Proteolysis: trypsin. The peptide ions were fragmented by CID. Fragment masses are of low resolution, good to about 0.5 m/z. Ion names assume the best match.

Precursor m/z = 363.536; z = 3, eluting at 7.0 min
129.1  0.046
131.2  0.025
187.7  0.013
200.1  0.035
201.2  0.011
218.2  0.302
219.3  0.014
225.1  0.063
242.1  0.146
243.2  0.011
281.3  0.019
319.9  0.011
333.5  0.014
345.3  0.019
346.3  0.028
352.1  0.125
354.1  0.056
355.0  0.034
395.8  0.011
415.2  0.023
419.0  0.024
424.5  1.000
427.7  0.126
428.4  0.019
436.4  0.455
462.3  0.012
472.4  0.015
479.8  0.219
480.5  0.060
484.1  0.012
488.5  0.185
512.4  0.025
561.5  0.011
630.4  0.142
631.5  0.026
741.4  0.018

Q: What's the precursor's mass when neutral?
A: In daltons, 1087.586, from (m/z − 1.00728) × 3.

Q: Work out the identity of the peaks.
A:
  218.2 y2
  424.5 y8^2
  488.5 y9^2
  242.1 b2
  436.4 b8^2
  129.1 y1-H2O
  200.1 y2-H2O
  415.2 y8-H2O^2
  225.1 b2-NH3
  427.7 b8-NH3^2 or b8-H2O^2

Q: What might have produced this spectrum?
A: {"LQGTKVEDAK": "confident"}

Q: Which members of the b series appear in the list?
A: b2 and b8.